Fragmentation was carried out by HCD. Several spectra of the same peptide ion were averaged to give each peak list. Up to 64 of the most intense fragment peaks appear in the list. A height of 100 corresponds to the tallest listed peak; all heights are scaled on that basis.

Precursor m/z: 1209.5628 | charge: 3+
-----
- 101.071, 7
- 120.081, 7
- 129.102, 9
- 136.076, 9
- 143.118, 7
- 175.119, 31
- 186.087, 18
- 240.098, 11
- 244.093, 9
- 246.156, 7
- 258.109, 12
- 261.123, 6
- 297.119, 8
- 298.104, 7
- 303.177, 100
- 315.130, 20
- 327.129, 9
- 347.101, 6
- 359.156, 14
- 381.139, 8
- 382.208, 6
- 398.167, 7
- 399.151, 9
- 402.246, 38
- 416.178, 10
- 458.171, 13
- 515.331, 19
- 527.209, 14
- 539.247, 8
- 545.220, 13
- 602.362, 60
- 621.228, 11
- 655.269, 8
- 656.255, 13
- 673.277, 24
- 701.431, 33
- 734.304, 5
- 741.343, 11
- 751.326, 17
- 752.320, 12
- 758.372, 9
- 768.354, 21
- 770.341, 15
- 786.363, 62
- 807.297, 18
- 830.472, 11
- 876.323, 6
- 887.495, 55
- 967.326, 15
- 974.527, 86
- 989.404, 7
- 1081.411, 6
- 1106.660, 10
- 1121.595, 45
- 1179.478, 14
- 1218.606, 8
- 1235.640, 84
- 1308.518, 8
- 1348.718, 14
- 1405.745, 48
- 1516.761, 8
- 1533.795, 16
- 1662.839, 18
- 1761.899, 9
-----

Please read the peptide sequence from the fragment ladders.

A neutral mass of 3625.667 Da follows from the precursor at m/z 1209.5628 with charge 3+.

The y ions, taken from the C-terminus, build up from water plus a proton (19.018):
y1 175.119: +156.101 = R
y2 246.156: +71.037 = A
y3 303.177: +57.021 = G
y4 402.246: +99.069 = V
y5 515.331: +113.085 = L/I
y6 602.362: +87.031 = S
y7 701.431: +99.069 = V
y8 830.472: +129.041 = E
y9 887.495: +57.023 = G
y10 974.527: +87.032 = S
y11 1121.595: +147.068 = F
y12 1235.640: +114.045 = N
y13 1348.718: +113.078 = L/I
y14 1405.745: +57.027 = G
y15 1533.795: +128.050 = Q
y16 1662.839: +129.044 = E
y17 1761.899: +99.060 = V
Gap between the last y ion and the whole peptide (MH+): 1864.77 = an unread stretch

b series, read from the N-terminus, starting from a proton (1.007):
b2 186.087: +185.080 = a gap that fits A + N, or G + Q (order open)
b3 315.130: +129.043 = E
b4 416.178: +101.048 = T
b5 545.220: +129.042 = E
b6 673.277: +128.057 = Q
b7 786.363: +113.086 = L/I

Across the two ladders, b 786.363 to the complement of y 1761.899: 1079.42 = an unread stretch

Putting the steps together: (185.080 Da)ETEQL(1079.42 Da)VEQGLNFSGEVSLVGAR. This is not a full sequence. Leu and Ile weigh the same, so both are written L.

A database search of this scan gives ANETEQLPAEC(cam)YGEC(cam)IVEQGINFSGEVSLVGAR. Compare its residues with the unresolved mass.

AN weighs 185.080, for the gap of 185.080.
PAEC(cam)YGEC(cam)I weighs 1079.405, for the gap of 1079.42.
Whole peptide: calculated 3625.666 Da, measured 3625.667.

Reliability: very strong, 99%
Peaks accounted for:
175.12	y1+
246.16	y2+
303.18	y3+
402.25	y4+
515.33	y5+
602.36	y6+
701.43	y7+
830.47	y8+
887.50	y9+
974.53	y10+
1121.60	y11+
1235.64	y12+
1348.72	y13+
1405.75	y14+
1533.80	y15+
1662.84	y16+
1761.90	y17+
186.09	b2+
315.13	b3+
416.18	b4+
545.22	b5+
673.28	b6+
786.36	b7+
1218.61	y12-NH3+
297.12	b3-H2O+
298.10	b3-NH3+
398.17	b4-H2O+
399.15	b4-NH3+
527.21	b5-H2O+
655.27	b6-H2O+
656.26	b6-NH3+
768.35	b7-H2O+
758.37	a7+
240.10	int. EQ-H2O
244.09	int. NE
258.11	int. EQ
347.10	int. GEC(cam)
359.16	int. TEQ
458.17	int. PAEC(cam)
621.23	int. PAEC(cam)Y
101.07	imm(Q)
120.08	imm(F)
136.08	imm(Y)